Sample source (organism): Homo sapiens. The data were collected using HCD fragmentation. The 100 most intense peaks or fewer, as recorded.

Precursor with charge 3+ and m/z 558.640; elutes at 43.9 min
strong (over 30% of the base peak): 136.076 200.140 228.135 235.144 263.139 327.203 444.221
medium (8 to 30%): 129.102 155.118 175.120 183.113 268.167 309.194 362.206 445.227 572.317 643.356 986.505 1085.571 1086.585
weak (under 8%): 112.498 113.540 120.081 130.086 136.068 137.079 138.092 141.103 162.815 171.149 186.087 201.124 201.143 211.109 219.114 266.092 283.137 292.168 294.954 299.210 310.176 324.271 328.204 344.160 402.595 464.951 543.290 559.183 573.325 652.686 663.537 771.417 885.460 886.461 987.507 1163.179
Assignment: NLVYVVTNQAKPGDR (prob. 0.99)
Modified residues: none
Theoretical neutral mass: 1672.8897 Da
Matched intensity: 81%
Cleavages seen: 10 of 14
Source protein: Glutathione S-transferase C-terminal domain-containing protein (GSTCD, Q8NEC7)
Location: 430-444
Precursor neutral mass: 1672.898 Da
Order not fixed by the main ion series: N1-L2, Y4-V5, P12-D14
Assigned peaks: 136.08 -> imm Y; 137.08 -> imm Y 13C; 175.12 -> y1; 183.11 -> internal VT-18; 200.14 -> a2; 201.12 -> internal VT; 201.14 -> a2 13C; 211.11 -> b2-17; 228.14 -> b2; 235.14 -> internal VY-28; 263.14 -> internal VY; 299.21 -> a3; 309.19 -> b3-18; 310.18 -> b3-17; 327.20 -> b3; 328.20 -> b3 13C; 344.16 -> internal TNQ; 362.21 -> internal VYV; 444.22 -> y4; 445.23 -> y4 13C; 543.29 -> y10(2+); 572.32 -> y5; 573.33 -> y5 13C; 643.36 -> y6; 771.42 -> y7; 885.46 -> y8; 886.46 -> y8 13C; 986.51 -> y9; 987.51 -> y9 13C; 1085.57 -> y10